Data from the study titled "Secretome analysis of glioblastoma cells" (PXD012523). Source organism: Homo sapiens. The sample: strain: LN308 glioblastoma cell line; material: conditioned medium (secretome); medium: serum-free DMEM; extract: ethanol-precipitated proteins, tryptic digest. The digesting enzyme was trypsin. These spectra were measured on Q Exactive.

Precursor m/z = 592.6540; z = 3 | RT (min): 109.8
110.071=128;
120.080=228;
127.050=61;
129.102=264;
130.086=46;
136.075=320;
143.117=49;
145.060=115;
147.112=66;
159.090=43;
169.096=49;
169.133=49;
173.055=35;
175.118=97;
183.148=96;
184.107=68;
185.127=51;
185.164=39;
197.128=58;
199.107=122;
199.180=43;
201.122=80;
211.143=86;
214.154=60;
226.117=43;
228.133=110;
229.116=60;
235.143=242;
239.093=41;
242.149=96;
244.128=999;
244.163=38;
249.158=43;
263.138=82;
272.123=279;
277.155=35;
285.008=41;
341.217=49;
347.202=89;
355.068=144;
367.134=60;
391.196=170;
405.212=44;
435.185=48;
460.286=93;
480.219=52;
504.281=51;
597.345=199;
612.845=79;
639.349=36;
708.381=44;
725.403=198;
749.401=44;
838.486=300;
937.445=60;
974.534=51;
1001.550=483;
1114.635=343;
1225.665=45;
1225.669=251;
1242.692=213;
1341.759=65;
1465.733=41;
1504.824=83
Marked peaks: 244.13 -> a2+, 1001.55 -> y8+, 1114.64 -> y9+, 136.08 -> imm(Y), 838.49 -> y7+, 272.12 -> b2+, 1225.67 -> y10-NH3+, 235.14 -> internal-VY-CO, 1242.69 -> y10+, 597.35 -> y5+, 725.40 -> y6+, 391.20 -> internal-YVQ, 110.07 -> imm(H), 145.06 -> a1+, 228.13 -> internal-VQ, 175.12 -> y1+, 242.15 -> internal-QL, 460.29 -> y4+, 347.20 -> y3+, 1504.82 -> y12+, 263.14 -> internal-VY, 612.85 -> y10-H2O++, 1341.76 -> y11+, 214.15 -> internal-QL-CO, 504.28 -> internal-YVQL, 341.22 -> internal-VQL, 435.19 -> b3+, 405.21 -> internal-QLY, 708.38 -> y6-NH3+, 249.16 -> internal-LY-CO, 173.06 -> b1+, 277.16 -> internal-LY
Rank 1: (cam)-DVYVQLYLQHLTAR - 85%
Mods: carbamidomethylation on the N-terminus
Intensity explained: 71%
From protein: Lamina-associated polypeptide 2, isoform alpha (TMPO, P42166)
Position in protein: 35-48
Residues whose order the peaks leave open: T12-A13